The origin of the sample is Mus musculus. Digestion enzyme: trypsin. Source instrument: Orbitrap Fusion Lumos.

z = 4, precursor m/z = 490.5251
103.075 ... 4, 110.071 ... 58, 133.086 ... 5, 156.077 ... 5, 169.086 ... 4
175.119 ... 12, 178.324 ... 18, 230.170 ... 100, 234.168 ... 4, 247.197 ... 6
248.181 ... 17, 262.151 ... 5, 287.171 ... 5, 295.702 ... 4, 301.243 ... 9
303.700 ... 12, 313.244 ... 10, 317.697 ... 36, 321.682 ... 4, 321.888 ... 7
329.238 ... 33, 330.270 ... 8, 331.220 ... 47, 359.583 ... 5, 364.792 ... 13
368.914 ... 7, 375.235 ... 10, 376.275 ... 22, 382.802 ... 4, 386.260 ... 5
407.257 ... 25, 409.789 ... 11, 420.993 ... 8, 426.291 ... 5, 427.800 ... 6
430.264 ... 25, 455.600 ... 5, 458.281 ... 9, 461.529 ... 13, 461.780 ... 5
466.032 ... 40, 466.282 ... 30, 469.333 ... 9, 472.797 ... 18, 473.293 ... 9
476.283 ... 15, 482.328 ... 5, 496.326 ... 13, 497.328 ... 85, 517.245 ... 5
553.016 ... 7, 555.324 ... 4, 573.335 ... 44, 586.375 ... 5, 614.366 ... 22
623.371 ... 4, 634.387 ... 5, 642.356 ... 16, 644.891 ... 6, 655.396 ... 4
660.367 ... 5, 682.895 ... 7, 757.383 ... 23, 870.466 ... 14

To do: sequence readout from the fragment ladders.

Given a precursor m/z of 490.5251 and a charge of 4+, the neutral mass equals 1958.071 Da.

Start at 19.018 (water plus a proton) and follow the y series from the C-terminus:
y1 175.119: +156.101 = R
y2 262.151: +87.032 = S
y3 375.235: +113.084 = L/I
y4 476.283: +101.048 = T
y5 573.335: +97.052 = P
Intact peptide (MH+) less the final y ion: 1385.74 = a stretch of undetermined residues

b ladder (N-terminus first), start = proton (1.007):
b1 329.238: +328.231 = V with the terminal +229.16
b2 426.291: +97.053 = P
b3 497.328: +71.037 = A
b4 634.387: +137.059 = H

From b 634.387, y 573.335 and the neutral mass: 752.36 = a stretch of undetermined residues

Together the steps give [+229.1629]-VPAH<752.36>PTLSR, with each open stretch written as its mass. Read L as L or I.

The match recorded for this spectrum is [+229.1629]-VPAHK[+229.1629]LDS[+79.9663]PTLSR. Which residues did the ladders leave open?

K[+229.1629]LDS[+79.9663] weighs 752.367, for the gap of 752.36.
Its calculated mass is 1958.076 Da, and the precursor gives 1958.071.

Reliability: 0.99
Ions assigned:
110.071 → Imm-H
175.119 → y(1)
230.170 → tag ion
262.151 → y(2)
287.171 → y(5)++
301.243 → a(1)
317.697 → b(4)++
321.682 → y(6)-H3PO4++
329.238 → b(1)
331.220 → b(5)+++
368.914 → b(6)+++
375.235 → y(3)
407.257 → b(7)+++
426.291 → b(2)
466.032 → precursor-H3PO4++++
466.282 → precursor-H3PO4++++ iso1
469.333 → a(3)
476.283 → y(4)
496.326 → b(5)++
497.328 → b(3)
555.324 → y(5)-H2O
573.335 → y(5)
586.375 → internal K[+229.1629]LD
614.366 → y(9)-H3PO4++
634.387 → b(4)
642.356 → y(6)-H3PO4
644.891 → b(8)-H3PO4++
682.895 → y(10)-H3PO4++
757.383 → y(7)-H3PO4
870.466 → y(8)-H3PO4